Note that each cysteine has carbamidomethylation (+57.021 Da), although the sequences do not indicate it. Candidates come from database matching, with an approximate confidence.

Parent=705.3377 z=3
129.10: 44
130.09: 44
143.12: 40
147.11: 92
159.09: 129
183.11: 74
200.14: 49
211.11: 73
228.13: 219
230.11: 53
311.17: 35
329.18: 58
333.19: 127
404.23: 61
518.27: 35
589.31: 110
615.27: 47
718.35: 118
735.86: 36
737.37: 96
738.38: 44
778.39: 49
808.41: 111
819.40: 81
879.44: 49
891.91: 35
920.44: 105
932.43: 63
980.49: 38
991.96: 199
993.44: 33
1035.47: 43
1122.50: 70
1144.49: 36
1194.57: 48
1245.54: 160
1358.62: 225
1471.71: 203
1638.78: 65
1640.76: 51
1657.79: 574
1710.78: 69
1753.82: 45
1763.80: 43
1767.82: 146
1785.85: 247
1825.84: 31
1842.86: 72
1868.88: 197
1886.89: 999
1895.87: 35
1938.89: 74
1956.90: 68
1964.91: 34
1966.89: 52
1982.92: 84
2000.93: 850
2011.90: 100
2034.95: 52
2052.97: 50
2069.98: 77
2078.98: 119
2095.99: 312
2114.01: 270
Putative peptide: INTQWLLTS[Phospho]GTTEANAWK
Est. probability: 75%
Runners-up: INTQWLLT[Phospho]SGTTEANAWK (15%)
From protein: Streptavidin (P22629)
Position in protein: 128-145
Species: Streptomyces avidinii
Fragment matches (first sequence): y1 at 147.11 | y2 at 333.19 | y3 at 404.23 | y4 at 518.27 | y5 at 589.31 | y6 at 718.35 | y7 at 819.40 | y8 at 920.44 | y10 at 1144.49 | y11 at 1245.54 | y12 at 1358.62 | y13 at 1471.71 | y14 at 1657.79 | y15 at 1785.85 | y16 at 1886.89 | y17 at 2000.93 | b2 at 228.13 | b3 at 329.18 | b10 at 1194.57 | b15 at 1710.78 | y1-H2O at 129.10 | y1-NH3 at 130.09 | y14-NH3 at 1640.76 | y15-H2O at 1767.82 | y16-H2O at 1868.88 | y17-H2O at 1982.92 | y17-H2O^2 at 991.96 | b2-NH3 at 211.11 | b3-H2O at 311.17 | b6-H2O at 738.38 | b16-H2O at 1763.80 | a2 at 200.14 | p at 2114.01 | int TQ at 230.11 | imm W at 159.09

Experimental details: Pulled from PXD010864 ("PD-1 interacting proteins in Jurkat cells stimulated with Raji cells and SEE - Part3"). Material from Homo sapiens was analysed. Sample conditions: strain: Jurkat T cells with Raji B cells; material: cell lysate; extract: Strep-Tactin affinity purification of PD-1 complexes. Protease: trypsin. The peptides were measured on Orbitrap Fusion Lumos. Fragment peaks have been charge-reduced to 1+ wherever their charge could be determined.